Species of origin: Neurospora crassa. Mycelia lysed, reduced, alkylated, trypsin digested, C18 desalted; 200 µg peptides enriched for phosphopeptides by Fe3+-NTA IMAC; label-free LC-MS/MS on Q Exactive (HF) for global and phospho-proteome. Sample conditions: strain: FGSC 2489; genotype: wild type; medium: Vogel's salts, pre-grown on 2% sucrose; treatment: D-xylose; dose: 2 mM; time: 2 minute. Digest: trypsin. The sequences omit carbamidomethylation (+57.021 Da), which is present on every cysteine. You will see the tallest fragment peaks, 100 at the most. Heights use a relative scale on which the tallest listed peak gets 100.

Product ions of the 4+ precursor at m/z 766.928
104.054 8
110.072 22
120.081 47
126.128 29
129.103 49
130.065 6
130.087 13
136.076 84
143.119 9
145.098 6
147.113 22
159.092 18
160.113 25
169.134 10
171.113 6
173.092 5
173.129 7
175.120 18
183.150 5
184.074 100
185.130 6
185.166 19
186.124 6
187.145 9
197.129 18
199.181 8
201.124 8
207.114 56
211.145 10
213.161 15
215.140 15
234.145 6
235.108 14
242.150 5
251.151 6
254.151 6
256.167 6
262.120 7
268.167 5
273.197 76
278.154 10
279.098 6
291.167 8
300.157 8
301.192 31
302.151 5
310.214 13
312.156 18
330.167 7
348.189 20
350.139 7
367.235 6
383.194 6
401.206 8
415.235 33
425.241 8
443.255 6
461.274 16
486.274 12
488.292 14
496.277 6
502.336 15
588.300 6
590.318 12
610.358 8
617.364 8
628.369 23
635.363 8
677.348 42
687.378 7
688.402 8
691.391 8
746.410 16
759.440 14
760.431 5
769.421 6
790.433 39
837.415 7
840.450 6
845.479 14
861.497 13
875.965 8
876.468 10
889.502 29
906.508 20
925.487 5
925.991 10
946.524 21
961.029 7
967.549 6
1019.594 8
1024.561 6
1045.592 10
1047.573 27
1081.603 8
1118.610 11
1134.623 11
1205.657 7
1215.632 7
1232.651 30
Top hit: ATLDKVPELNPSKIEDVAVGVVLSELGGSK (confidence 0.99)
Intensity explained: 29% | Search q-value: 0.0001 | Organism: Neurospora crassa | Precursor neutral mass: 3063.683 Da
Explained peaks: 129.103 [y1-H2O], 677.348 [y7], 790.433 [y8], 889.502 [y9], 628.369 [b6], 147.113 [y1], 348.189 [y4], 906.508 [b26^3], 312.156 [int(TLD-H2O)], 461.274 [y5], 130.087 [y1-NH3], 486.274 [y10-NH3^2], 590.318 [y6], 1045.592 [y11], 876.468 [b16^2 13C], 610.358 [b6-H2O], 300.157 [int(ELG)], 291.167 [y3], 875.965 [b16^2], 401.206 [b4], 1081.603 [b10], 961.029 [b18^2], 330.167 [int(TLD)], 256.167 [int(VGV)], 967.549 [b9], 383.194 [b4-H2O], 145.098 [a2], 443.255 [int(LSEL)], 234.145 [y2], 173.092 [b2], 268.167 [b3-H2O]